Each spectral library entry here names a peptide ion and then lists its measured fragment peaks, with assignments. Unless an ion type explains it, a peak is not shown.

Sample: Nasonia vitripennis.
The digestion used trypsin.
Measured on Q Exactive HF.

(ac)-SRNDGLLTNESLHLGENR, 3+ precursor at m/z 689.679
```
171.11  17 [internal GL]
173.13  22 [internal SL-CO]
175.12  52 [y1+]
183.11  18 [internal SL-H2O]
201.12  24 [internal SL]
215.14  18 [internal LT]
216.10  20 [internal TN]
251.15  23 [internal LH]
289.16  40 [y2+]
363.19  66 [y6++]
463.25  19 [y8++]
475.23  91 [y4+]
515.22  30 [b4+]
571.78  25 [b10++]
572.25  20 [b5+]
588.31  100 [y5+]
683.33  18 [y12-NH3++]
683.67  25 [parent-H2O+++]
684.00  59 [parent-NH3+++]
685.33  82 [b6+]
725.37  99 [y6+]
740.36  36 [b13++]
798.41  72 [b7+]
838.45  23 [y7+]
881.45  33 [b8-H2O+]
899.46  27 [b8+]
925.48  42 [y8+]
1013.50  25 [b9+]
1054.52  18 [y9+]
1142.56  30 [b10+]
1168.57  35 [y10+]
1229.57  30 [b11+]
1342.66  51 [b12+]
```
Estimated probability: 99%

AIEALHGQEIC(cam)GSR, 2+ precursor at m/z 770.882
```
110.07  41 [imm(H)]
157.13  22 [a2+]
175.12  21 [y1+]
185.13  34 [b2+]
195.09  5 [internal HG]
251.15  6 [internal LH]
314.17  28 [b3+]
385.21  57 [b4+]
479.20  8 [y4+]
522.24  49 [y9++]
592.28  9 [y5+]
614.30  20 [y11++]
635.35  21 [b6+]
670.31  8 [y12-NH3++]
678.81  17 [y12++]
721.33  21 [y6+]
761.86  9 [parent-H2O++]
762.37  10 [parent-NH3++]
849.39  7 [y7+]
906.41  100 [y8+]
949.47  6 [b9+]
1043.47  89 [y9+]
1156.54  23 [y10+]
1227.58  6 [y11+]
1356.61  8 [y12+]
```
Estimated probability: 99%

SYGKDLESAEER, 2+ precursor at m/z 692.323
```
129.11  4 [imm(R)]
136.08  9 [imm(Y)]
175.12  24 [y1+]
186.12  57 [internal GK]
223.11  65 [a2+]
251.10  14 [b2+]
301.15  5 [internal GKD]
304.16  29 [y2+]
414.23  3 [internal GKDL]
433.20  3 [y3+]
436.22  4 [b4+]
504.24  11 [y4+]
533.23  4 [b5-H2O+]
538.77  17 [y9++]
551.25  18 [b5+]
558.27  3 [y10-H2O++]
567.27  50 [y10++]
591.27  38 [y5+]
648.81  15 [y11++]
664.33  8 [b6+]
683.31  9 [parent-H2O++]
720.31  43 [y6+]
793.36  4 [b7+]
833.40  43 [y7+]
930.41  3 [y8-H2O+]
948.43  100 [y8+]
1133.54  37 [y10+]
```
Estimated probability: 99%